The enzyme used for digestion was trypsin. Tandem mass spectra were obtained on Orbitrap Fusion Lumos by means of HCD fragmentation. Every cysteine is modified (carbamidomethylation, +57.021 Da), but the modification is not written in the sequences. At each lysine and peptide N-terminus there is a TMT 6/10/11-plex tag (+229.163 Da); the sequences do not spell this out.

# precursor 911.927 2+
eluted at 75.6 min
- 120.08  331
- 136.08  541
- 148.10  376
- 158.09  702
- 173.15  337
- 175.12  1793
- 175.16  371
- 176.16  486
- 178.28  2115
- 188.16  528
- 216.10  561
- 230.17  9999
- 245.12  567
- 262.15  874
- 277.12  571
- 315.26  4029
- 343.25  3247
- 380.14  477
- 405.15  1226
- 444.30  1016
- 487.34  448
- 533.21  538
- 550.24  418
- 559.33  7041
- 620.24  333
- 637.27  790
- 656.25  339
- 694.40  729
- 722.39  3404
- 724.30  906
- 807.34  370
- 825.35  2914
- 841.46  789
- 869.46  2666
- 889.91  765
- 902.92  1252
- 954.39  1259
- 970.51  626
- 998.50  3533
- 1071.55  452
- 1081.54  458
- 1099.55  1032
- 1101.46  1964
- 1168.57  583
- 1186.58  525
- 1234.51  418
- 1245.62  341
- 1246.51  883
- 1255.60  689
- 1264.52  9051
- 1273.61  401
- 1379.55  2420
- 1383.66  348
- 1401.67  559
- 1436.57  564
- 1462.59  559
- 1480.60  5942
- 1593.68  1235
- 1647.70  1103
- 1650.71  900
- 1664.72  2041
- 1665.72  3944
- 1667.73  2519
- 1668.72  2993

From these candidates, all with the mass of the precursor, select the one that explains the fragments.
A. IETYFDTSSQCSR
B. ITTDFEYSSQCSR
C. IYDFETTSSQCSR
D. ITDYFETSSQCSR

D = ITDYFETSSQCSR.

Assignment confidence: very strong, 99%
Ion assignments: 120.08: Imm-F, 136.08: Imm-Y, 158.09: y1-NH3, 175.12: y1, 216.10: int(SQ), 230.17: cleaved tag, 245.12: y2-NH3, 262.15: y2, 277.12: int(FE), 315.26: a1, 343.25: b1, 380.14: int(TDY), 405.15: y3-NH3, 444.30: b2, 533.21: y4-NH3, 550.24: y4, 559.33: b3, 620.24: y5-NH3, 637.27: y5, 694.40: a4, 722.39: b4, 724.30: y6, 807.34: y7-H2O, 825.35: y7, 841.46: a5, 869.46: b5, 902.92: precursor-H2O^2+, 954.39: y8, 970.51: a6, 998.50: b6, 1071.55: a7, 1081.54: b7-H2O, 1099.55: b7, 1101.46: y9, 1168.57: b8-H2O, 1186.58: b8, 1245.62: a9, 1246.51: y10-H2O, 1255.60: b9-H2O, 1264.52: y10, 1273.61: b9, 1379.55: y11, 1383.66: b10-H2O, 1401.67: b10, 1462.59: y12-H2O, 1480.60: y12